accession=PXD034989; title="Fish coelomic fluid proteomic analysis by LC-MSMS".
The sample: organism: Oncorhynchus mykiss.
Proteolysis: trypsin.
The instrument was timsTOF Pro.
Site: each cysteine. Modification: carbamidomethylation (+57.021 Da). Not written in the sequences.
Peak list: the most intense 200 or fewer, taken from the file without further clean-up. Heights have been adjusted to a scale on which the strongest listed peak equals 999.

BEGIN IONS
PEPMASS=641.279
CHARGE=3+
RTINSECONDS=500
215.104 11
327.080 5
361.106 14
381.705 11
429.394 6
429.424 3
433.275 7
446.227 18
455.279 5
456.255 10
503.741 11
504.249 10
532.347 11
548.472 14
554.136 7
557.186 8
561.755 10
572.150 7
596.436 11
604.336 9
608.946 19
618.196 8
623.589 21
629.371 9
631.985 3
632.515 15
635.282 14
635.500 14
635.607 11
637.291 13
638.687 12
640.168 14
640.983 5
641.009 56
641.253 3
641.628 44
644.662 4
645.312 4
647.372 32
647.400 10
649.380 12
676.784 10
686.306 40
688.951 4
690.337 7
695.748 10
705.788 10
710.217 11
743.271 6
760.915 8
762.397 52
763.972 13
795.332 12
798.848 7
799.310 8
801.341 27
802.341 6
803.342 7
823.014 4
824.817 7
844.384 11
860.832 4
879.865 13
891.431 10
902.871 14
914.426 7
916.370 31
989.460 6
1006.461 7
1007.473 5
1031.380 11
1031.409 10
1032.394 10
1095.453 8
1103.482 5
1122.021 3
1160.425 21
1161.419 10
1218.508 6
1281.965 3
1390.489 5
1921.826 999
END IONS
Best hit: RVAEDDDDDEDDVGTKK, probability 0.90
Modified residues: none
Molecular formula: C75H120N22O37
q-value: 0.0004
Residues whose order the peaks leave open: R1-E4, G14-K17
Fragment ions:
precursor	1921.83
y7	762.40
b6	686.31
y6	647.37
b8	916.37
b7	801.34
b10	1160.43
y8²⁺	446.23
precursor-H2O³⁺	635.28
b16-NH3²⁺	879.87
precursor-NH3³⁺	635.61
y7²⁺	381.71
y9²⁺	503.74
y5	532.35
b9	1031.41
b4	456.26
b10 M+1	1161.42
b12²⁺	695.75
y6-H2O	629.37
y4	433.28
y9	1006.46
y11-H2O	1218.51
b7 M+1	802.34
b12	1390.49
y9 M+1	1007.47
y10-H2O	1103.48